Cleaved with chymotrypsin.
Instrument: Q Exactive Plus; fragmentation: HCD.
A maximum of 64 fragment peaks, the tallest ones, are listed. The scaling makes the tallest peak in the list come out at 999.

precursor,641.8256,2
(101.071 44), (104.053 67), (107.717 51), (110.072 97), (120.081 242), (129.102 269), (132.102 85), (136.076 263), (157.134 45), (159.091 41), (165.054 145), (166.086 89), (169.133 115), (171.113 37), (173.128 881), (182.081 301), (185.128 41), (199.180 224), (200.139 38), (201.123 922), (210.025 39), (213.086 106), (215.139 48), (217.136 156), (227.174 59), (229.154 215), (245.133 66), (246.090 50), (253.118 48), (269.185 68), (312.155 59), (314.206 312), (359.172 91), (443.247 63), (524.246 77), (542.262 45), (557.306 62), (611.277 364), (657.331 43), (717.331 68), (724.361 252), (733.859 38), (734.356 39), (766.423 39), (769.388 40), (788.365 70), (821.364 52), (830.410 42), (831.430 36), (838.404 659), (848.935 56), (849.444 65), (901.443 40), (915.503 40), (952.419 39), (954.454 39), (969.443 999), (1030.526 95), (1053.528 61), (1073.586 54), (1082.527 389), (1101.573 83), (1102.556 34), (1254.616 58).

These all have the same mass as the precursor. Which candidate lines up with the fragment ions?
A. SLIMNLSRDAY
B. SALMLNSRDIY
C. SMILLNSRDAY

Choice A, SLIMNLSRDAY. Series b and y, matched ions: 13 for A, 2 for B and 8 for C.

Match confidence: confident, 99%
Annotation:
ion	m/z
y1+	182.08
y2+	253.12
y4+	524.25
y5+	611.28
y6+	724.36
y7+	838.40
y8+	969.44
y9+	1082.53
b2+	201.12
b3+	314.21
b8+	915.50
b9+	1030.53
b10+	1101.57
y8-NH3+	952.42
b5-NH3+	542.26
a2+	173.13
internal LI-CO	199.18
internal IM-CO	217.14
internal LI	227.17
internal IM	245.13
internal MN	246.09
internal IMN	359.17
immonium M	104.05
immonium Y	136.08